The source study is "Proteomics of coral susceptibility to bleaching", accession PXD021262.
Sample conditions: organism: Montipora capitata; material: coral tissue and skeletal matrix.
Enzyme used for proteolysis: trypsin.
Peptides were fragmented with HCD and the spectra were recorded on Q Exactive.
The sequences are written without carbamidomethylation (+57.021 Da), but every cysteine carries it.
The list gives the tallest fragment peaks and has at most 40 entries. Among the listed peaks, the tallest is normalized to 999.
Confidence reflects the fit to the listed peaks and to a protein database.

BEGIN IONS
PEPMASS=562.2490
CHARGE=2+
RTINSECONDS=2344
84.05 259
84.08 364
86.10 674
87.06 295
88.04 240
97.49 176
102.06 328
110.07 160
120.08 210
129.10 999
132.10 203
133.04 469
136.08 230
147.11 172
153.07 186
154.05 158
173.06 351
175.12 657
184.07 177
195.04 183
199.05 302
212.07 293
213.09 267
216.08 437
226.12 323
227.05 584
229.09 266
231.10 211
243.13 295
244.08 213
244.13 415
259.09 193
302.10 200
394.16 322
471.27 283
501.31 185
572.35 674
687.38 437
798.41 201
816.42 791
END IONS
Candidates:
1. CM(+15.99)EDANIVR, probability 99%
Elemental formula: C43H74N14O17S2
Calculated mass: 1122.4798 Da
Intensity explained: 41%
Bonds covered: 5 of 8
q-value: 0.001
Order not shown by the fragments: C1-M2, N6-V8
Peak annotations: 175.12 [y1] | 501.31 [y4] | 572.35 [y5] | 687.38 [y6] | 816.42 [y7] | 798.41 [y7-H2O] | 244.08 [b2-CH4SO] | 133.04 [a1] | 84.05 [imm(E-H2O)] | 86.10 [imm(L/I)] | 87.06 [imm(N)] | 88.04 [imm(D)] | 102.06 [imm(E)]